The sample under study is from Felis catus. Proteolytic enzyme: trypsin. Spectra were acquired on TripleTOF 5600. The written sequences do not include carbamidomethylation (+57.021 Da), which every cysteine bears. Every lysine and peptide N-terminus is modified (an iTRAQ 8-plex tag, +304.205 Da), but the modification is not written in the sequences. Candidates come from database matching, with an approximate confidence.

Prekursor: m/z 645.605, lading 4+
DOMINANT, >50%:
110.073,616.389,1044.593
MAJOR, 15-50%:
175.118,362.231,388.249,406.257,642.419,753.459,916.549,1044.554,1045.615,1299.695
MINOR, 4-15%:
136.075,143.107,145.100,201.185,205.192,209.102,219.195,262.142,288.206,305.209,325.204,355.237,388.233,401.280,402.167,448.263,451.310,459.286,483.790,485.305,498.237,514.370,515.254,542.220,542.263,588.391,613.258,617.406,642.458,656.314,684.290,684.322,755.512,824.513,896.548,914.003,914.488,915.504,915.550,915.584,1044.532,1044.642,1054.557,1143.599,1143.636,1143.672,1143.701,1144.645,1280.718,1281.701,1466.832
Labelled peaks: y1 = 175.118; y2 = 288.206; y3 = 401.280; y4 = 514.370; y5 = 642.419; y6 = 755.512; y7 = 915.550; y8 = 1044.593; y9 = 1143.672; y10 = 1280.718; b1 = 406.257; b3 = 616.389; b4 = 753.459; b6 2+ = 448.263; b7 2+ = 483.790; b10 = 1299.695; b2-H2O = 485.305; b10-H2O = 1281.701; a3 = 588.391; internal HA = 209.102; immonium H = 110.073; cleaved tag = 305.209
Likeliest peptide: TPLHAAAFADHVECLQLLLR (high, 99%)
Elemental formula: C109[13C]7H187N32[15N]O31S
Monoisotopic mass: 2578.3997 Da
Cleavages seen: 15 of 19
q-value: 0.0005
Source protein: Ankyrin repeat domain 44 (ANKRD44, A0ABI7ZVZ0)
Stretches of unproven order: P2-L3, F8-D10